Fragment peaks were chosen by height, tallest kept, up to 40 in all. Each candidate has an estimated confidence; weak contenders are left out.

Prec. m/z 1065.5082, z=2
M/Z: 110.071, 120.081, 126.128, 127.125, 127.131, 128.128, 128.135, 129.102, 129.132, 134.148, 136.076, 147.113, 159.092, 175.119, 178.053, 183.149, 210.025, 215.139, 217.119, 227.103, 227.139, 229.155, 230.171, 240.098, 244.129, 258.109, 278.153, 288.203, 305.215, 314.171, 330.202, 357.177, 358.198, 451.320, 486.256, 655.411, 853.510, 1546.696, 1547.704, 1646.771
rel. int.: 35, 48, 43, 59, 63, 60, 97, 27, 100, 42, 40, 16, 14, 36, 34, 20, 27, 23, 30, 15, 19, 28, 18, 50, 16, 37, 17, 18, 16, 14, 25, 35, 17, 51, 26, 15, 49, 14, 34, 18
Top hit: (ac)-ASGVQVADEVC(cam)RIFYDMK [0.90]
Precursor error: +4.5 ppm; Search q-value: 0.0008; Source protein: Destrin (Dstn, Q9R0P5); Organism: Mus musculus; Neutral mass: 2129.002 Da; Residues the ladder does not order: A1-G3, Q5-V6, A7-D16
Peak labels: 120.081: Imm-F | 129.102: y1-H2O | 136.076: Imm-Y | 147.113: y1 | 240.098: b3-H2O | 258.109: b3 | 278.153: y2 | 357.177: b4 | 1546.696: y12

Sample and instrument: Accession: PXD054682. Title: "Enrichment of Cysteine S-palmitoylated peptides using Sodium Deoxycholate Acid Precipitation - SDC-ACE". The study covers Acyrthosiphon pisum and Mus musculus. The sample: material: tissue membrane protein fraction (pooled TMT mix of six tissues); tmt channels: kidney, heart, brain, liver, brown adipose tissue, white adipose tissue (2 replicates each), tissue mixture; extract: SDC-ACE enriched de-palmitoylated peptides; method: TMTpro labelling, high pH RP fractionation, Orbitrap Exploris 480, HCD; fraction: high pH fraction 03. Enzymatic digestion was performed using trypsin. The method of fragmentation was HCD.